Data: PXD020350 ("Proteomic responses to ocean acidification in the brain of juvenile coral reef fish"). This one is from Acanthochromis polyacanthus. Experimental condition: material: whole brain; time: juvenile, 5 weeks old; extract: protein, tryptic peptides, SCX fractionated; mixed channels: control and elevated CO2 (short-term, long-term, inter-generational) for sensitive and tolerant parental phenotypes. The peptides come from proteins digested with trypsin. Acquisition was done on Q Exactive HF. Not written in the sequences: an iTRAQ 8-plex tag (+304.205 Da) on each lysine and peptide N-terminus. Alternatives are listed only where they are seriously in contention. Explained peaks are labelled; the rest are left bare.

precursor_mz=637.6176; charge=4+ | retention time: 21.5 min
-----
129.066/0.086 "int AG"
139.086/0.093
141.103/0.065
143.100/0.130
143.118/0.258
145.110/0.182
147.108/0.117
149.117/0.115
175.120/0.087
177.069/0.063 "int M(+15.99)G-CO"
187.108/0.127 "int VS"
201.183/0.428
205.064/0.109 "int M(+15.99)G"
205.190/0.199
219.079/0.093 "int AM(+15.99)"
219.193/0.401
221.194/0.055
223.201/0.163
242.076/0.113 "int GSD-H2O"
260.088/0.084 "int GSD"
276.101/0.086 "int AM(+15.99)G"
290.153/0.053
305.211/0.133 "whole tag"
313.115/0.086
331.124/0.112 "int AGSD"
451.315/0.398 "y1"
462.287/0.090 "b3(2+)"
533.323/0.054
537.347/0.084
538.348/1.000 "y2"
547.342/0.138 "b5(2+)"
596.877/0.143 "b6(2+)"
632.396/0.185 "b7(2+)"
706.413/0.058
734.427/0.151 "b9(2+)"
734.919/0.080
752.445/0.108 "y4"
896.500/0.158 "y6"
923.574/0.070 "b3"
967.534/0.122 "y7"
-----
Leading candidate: KADIGVAM(+15.99)GIAGSDVSK - 98%
PTMs: oxidation on M8
Calculated mass: 2546.4506 Da
Precursor mass error: -3.6 ppm
Share of listed intensity explained: 57%
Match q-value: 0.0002
Measured neutral mass: 2546.441 Da
Residues the ladder does not order: K1-D3, I4-G5, M8-G9, G12-S13, D14-V15